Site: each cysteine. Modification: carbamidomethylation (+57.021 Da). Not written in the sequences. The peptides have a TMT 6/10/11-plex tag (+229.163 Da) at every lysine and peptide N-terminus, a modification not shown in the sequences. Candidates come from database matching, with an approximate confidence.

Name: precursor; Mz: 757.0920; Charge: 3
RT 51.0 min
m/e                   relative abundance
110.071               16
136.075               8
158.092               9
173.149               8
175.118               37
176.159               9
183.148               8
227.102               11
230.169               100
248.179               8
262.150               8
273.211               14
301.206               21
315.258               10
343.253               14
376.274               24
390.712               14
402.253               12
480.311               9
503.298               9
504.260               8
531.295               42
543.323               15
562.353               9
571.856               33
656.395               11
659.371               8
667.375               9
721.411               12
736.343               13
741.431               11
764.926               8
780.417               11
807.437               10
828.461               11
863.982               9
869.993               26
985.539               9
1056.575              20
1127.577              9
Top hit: ATEPLSPSDKELPLASR
Confidence: 0.99
Mods: only the fixed ones
Molecular formula: C94[13C]8H171N23[15N]2O32
Precursor mass error: -8.3 ppm
Matched intensity: 64%
Cleavages seen: 10 of 16
Source protein: ATP-dependent RNA helicase SUPV3L1, mitochondrial (Supv3l1, Q80YD1)
Location: 720-736
Protein's organism: Mus musculus
Precursor neutral mass: 2268.254 Da
Order not fixed by the main ion series: P4-L5, P7-D9, K10-E11, P13-A15
Peak annotations:
* 175.118 = y1
* 262.150 = y2
* 543.323 = y5
* 571.856 = y8^2+
* 721.411 = y11^2+
* 764.926 = y12^2+
* 869.993 = y14^2+
* 301.206 = b1
* 402.253 = b2
* 531.295 = b3
* 741.431 = b5
* 828.461 = b6
* 1127.577 = b9
* 807.437 = b11^2+
* 863.982 = b12^2+
* 158.092 = y1-NH3
* 273.211 = a1
* 503.298 = a3
* 227.102 = int EP
* 230.169 = tag ion

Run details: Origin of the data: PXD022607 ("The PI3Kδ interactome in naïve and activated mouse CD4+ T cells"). This sample is of Mus musculus origin. Experimental condition: material: CD4+ T cell blasts; extract: streptavidin affinity purification; mixed: p110δ-AviTag vs control pull-down, unstimulated vs TCR-stimulated. The digestion used trypsin. Measured on Q Exactive Plus (HCD).